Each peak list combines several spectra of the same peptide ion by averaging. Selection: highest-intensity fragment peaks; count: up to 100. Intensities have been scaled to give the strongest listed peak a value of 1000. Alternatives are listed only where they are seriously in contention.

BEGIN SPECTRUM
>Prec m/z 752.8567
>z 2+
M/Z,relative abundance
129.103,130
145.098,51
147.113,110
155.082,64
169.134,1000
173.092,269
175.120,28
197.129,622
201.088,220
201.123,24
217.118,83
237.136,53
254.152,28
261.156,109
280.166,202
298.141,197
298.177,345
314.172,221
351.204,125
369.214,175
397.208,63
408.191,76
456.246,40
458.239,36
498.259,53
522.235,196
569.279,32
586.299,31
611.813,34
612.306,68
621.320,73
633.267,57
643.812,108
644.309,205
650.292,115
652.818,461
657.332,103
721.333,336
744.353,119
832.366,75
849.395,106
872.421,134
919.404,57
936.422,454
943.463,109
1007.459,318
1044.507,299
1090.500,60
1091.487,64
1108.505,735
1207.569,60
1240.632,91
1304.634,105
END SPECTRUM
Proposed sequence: AEPVTASQAQNM[Oxidation]NK
Estimated confidence: 99%
Other contenders: -
Formula: C60H101N19O24S | Calculated mass: 1503.6988 Da | Matched intensity: 90% | Backbone bonds with an ion: 12 of 13 | From protein: Uncharacterized protein YbiJ (ybiJ, P0AAX3) | Protein's organism: Escherichia coli
Fragment assignments: y1-H2O = 129.10; y1 = 147.11; internal PV-CO = 169.13; a2 = 173.09; internal PV = 197.13; b2 = 201.09; internal VT = 201.12; y2 = 261.16; internal PVT-H2O = 280.17; b3 = 298.14; internal PVT = 298.18; a4 = 369.21; b4 = 397.21; y3 = 408.19; internal PVTAS = 456.25; y4-CH4SO = 458.24; b5 = 498.26; y4 = 522.24; y5-CH4SO = 586.30; y5-NH3 = 633.27; y12-H2O 2+ = 643.81; y12-NH3 2+ = 644.31; y5 = 650.29; y12 2+ = 652.82; y6-CH4SO = 657.33; y6 = 721.33; precursor-NH3 2+ = 744.35; y7-NH3 = 832.37; y7 = 849.40; y8-CH4SO = 872.42; y8-NH3 = 919.40; y8 = 936.42; y9-CH4SO = 943.46; y9 = 1007.46; y10-CH4SO = 1044.51; y10-H2O = 1090.50; y10-NH3 = 1091.49; y10 = 1108.51; y11 = 1207.57; y12-CH4SO = 1240.63; y12 = 1304.63

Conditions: The material is from Escherichia coli. MS/MS fragmentation: HCD.